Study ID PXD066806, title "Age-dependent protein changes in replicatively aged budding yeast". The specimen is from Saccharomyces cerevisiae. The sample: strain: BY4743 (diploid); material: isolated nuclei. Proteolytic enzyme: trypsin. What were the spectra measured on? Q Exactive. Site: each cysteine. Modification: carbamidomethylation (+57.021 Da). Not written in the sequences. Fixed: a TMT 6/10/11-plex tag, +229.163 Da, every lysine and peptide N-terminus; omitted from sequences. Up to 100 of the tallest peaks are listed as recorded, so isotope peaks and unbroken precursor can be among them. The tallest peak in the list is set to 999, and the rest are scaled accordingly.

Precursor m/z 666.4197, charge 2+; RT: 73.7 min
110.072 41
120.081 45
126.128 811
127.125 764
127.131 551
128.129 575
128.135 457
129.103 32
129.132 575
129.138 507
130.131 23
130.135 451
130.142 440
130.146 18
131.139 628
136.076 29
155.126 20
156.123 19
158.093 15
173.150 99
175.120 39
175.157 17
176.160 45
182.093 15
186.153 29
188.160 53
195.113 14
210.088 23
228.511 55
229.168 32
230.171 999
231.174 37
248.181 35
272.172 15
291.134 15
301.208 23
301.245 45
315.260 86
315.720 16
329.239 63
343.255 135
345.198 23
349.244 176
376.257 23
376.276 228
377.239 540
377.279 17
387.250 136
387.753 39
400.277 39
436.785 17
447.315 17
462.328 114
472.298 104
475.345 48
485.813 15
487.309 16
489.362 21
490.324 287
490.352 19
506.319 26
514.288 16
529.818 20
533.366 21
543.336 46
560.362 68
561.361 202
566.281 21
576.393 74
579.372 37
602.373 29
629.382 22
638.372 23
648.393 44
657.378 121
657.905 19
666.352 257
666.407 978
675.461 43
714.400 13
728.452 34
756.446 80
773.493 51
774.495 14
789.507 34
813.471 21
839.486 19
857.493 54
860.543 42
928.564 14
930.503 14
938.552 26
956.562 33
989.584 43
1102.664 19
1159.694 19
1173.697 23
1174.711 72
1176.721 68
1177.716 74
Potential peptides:
- IEANVTVK, probability 99%
Modified residues: only the fixed ones
Error: +1.7 ppm
Matched intensity: 65%
Precursor neutral mass: 1330.825 Da
Peptide ends: one end was not made by the enzyme
Residues whose order the peaks leave open: none
Fragment annotation:
mz,ion
376.276,y1
475.345,y2
576.393,y3
675.461,y4
789.507,y5
860.543,y6
989.584,y7
343.255,b1
472.298,b2
543.336,b3
657.378,b4
756.446,b5
857.493,b6
956.562,b7
839.486,b6-H2O
938.552,b7-H2O
315.260,a1
629.382,a4
728.452,a5
928.564,a7
657.905,parent-NH3++
230.171,intact tag
126.128,reporter ion
127.125,reporter ion
127.131,reporter ion
128.129,reporter ion
128.135,reporter ion
129.132,reporter ion
129.138,reporter ion
130.131,reporter ion
130.135,reporter ion
130.142,reporter ion
130.146,reporter ion
131.139,reporter ion
231.174,intact tag isotope
377.279,y1 isotope